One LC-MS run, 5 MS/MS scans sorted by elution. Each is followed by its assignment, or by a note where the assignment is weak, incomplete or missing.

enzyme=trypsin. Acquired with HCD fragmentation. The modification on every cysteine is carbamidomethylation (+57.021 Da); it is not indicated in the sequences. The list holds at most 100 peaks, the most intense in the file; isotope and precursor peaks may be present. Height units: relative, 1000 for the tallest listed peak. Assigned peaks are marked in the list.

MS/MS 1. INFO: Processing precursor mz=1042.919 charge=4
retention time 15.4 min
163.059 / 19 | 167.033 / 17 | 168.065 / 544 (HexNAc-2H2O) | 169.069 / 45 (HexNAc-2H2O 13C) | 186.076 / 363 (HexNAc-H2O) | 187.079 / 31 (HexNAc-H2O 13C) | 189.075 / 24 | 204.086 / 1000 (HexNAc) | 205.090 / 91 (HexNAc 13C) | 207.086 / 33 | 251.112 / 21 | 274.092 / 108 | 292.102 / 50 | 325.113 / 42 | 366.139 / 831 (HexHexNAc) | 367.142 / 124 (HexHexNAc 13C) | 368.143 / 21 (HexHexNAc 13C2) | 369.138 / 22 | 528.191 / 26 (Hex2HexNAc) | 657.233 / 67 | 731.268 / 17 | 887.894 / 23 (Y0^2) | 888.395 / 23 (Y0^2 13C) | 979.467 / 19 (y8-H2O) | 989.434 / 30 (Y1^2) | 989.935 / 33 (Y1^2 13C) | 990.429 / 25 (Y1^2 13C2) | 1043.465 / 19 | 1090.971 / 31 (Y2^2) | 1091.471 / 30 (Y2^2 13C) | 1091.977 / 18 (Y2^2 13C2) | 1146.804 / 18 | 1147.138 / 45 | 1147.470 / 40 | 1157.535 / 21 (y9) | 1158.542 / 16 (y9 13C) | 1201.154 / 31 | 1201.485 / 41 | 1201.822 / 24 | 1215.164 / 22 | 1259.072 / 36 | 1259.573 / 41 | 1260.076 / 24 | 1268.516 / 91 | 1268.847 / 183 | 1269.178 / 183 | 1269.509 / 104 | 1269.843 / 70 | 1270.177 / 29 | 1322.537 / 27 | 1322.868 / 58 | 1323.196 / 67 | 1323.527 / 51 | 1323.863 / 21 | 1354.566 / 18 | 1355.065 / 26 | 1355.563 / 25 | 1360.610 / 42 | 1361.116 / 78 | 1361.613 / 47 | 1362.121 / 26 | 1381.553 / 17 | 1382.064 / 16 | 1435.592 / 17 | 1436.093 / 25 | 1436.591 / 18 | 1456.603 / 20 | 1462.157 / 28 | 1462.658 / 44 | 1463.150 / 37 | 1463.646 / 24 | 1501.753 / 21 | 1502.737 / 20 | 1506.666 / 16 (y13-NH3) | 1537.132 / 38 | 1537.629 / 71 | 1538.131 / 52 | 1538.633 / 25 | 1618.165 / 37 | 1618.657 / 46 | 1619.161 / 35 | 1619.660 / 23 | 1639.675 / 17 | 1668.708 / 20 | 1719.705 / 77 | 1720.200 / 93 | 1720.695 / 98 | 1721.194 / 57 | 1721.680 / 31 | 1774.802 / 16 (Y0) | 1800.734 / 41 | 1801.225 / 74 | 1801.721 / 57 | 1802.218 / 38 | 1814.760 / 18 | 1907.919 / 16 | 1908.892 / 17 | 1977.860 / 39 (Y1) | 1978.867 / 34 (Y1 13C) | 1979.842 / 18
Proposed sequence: NHTHGACLVECPSHR, glycosylated (about 2394 Da of glycan, composition uncertain)
Confidence in the match: 0.90

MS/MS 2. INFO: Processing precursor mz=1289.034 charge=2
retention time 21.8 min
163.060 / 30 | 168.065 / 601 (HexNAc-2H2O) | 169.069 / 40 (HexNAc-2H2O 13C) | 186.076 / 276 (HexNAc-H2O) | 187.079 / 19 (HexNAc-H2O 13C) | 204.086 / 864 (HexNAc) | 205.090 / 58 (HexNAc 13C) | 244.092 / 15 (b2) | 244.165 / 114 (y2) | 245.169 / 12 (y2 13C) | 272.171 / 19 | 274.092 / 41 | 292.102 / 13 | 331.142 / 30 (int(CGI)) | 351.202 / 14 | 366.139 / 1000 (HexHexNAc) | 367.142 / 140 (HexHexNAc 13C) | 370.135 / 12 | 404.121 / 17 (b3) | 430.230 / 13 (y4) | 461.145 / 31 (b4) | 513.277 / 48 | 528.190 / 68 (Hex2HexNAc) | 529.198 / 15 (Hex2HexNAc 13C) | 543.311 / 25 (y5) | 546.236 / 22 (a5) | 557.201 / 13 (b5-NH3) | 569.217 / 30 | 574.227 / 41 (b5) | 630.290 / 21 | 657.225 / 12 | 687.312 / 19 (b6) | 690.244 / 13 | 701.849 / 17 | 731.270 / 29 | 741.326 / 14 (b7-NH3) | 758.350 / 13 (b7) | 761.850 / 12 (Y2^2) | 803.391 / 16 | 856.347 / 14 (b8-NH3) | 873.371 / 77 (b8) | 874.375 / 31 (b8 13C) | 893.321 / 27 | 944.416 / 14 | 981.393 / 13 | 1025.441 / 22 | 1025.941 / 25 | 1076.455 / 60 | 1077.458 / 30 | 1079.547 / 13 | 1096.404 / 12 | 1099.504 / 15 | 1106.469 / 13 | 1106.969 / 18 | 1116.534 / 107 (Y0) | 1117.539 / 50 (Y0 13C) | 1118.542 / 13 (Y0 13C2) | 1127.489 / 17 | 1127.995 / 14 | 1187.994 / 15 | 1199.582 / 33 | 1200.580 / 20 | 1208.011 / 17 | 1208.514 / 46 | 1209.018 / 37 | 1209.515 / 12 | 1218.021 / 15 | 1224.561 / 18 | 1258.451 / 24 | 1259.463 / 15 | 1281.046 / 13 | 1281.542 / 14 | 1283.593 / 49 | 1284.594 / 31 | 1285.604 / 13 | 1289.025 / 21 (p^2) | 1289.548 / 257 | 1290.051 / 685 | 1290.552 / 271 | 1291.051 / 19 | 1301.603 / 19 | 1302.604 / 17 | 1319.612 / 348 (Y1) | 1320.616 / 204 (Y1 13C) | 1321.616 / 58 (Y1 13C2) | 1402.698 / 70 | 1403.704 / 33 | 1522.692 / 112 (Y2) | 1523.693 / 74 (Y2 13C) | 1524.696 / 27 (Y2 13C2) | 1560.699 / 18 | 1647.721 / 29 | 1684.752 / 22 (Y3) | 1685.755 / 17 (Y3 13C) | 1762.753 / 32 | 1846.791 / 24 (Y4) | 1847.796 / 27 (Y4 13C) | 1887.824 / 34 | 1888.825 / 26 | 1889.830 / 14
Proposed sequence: NECGILADPK plus an N-glycan near 1461 Da; its composition is open
Confidence in the match: 0.90

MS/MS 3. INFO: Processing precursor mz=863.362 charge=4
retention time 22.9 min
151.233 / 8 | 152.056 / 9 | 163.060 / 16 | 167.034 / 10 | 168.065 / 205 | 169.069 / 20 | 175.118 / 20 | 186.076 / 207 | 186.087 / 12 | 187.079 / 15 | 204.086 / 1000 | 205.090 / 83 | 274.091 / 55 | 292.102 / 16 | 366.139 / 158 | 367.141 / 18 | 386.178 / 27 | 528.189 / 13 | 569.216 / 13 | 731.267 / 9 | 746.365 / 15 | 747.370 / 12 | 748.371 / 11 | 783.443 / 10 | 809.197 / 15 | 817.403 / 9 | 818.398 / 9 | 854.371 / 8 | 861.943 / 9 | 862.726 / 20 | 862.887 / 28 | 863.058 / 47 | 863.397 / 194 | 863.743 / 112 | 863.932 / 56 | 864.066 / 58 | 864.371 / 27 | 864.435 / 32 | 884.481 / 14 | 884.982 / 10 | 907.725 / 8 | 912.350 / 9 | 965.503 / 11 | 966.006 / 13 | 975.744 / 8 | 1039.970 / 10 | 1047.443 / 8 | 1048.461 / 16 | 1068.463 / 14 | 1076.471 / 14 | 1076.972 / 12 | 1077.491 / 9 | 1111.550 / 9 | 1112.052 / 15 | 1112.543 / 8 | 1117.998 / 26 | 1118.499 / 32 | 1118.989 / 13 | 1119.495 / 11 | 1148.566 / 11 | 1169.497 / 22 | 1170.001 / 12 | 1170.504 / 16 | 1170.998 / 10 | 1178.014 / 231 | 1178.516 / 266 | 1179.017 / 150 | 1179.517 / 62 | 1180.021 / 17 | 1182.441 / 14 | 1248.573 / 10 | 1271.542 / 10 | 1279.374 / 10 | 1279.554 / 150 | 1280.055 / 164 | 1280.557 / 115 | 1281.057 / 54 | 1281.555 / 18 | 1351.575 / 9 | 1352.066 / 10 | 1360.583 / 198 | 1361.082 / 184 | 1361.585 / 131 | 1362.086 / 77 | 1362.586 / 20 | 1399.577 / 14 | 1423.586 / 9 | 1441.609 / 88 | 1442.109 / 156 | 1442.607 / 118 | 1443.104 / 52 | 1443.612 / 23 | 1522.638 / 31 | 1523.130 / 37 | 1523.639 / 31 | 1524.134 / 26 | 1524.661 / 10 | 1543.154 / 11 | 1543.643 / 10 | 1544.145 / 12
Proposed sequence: unidentified

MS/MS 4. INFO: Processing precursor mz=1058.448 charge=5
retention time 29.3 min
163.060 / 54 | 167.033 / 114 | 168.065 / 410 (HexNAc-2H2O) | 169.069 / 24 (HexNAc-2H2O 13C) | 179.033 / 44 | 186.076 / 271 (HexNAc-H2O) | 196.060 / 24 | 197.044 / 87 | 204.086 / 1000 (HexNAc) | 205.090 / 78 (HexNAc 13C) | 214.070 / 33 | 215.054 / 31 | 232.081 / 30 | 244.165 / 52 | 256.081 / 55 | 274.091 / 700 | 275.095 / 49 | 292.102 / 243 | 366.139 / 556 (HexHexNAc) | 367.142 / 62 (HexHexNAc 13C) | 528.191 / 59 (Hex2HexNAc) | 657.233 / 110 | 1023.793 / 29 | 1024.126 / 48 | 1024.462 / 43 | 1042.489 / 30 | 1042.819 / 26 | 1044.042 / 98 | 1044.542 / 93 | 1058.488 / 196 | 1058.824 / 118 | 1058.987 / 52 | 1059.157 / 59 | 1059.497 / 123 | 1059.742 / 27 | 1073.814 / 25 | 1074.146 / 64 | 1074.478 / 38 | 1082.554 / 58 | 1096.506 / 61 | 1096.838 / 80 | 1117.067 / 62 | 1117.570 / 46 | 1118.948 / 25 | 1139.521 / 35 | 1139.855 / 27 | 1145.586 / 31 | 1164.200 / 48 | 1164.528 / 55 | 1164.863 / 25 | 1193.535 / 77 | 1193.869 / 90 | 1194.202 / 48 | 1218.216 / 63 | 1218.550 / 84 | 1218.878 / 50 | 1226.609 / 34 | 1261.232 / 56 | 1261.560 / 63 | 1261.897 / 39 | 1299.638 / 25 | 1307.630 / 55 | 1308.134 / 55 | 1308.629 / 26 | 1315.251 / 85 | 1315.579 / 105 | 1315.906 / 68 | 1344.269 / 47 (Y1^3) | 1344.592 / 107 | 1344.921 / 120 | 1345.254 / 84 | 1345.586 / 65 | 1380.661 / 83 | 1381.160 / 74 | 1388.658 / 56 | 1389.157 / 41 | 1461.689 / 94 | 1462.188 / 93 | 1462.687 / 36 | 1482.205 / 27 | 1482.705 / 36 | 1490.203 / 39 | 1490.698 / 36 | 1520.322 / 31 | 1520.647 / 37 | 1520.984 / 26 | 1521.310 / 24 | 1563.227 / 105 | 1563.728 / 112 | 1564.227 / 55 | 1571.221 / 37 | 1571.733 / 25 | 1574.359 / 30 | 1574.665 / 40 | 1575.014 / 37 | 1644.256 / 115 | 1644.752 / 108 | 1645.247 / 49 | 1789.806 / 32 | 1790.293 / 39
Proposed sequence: CSQKPVTHCVEDGTYLATEVNPADTCCNITVCK plus an N-glycan near 1461 Da; its composition is open
Confidence in the match: 0.90

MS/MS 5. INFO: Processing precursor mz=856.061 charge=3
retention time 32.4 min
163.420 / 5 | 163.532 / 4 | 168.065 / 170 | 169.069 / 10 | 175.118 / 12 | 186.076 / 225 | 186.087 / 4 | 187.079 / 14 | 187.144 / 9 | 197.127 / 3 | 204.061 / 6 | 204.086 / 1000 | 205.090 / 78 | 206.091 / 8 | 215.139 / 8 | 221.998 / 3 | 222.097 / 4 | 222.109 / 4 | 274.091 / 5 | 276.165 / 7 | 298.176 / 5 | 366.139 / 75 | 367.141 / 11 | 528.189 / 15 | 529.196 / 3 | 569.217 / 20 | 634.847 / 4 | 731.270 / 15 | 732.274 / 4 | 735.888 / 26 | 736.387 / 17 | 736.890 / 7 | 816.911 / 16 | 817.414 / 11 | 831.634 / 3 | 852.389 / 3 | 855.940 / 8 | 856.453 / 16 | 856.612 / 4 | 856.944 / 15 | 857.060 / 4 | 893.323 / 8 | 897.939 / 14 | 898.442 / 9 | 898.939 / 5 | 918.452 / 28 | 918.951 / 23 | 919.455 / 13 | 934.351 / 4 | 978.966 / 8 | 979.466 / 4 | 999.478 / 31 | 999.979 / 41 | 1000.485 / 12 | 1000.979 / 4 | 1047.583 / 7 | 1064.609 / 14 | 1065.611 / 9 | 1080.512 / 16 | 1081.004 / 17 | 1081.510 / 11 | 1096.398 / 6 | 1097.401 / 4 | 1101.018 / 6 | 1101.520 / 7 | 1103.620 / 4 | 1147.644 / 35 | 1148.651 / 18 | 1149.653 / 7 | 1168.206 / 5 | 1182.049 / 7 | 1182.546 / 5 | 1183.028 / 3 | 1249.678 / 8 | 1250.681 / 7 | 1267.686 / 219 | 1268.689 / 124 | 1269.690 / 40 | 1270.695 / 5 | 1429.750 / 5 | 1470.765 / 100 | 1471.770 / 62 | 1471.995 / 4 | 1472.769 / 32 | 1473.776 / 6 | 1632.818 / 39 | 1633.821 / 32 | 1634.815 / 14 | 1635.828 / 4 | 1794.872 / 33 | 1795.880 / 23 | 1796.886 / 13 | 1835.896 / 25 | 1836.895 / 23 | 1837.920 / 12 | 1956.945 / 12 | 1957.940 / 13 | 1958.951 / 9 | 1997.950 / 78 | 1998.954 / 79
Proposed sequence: not identified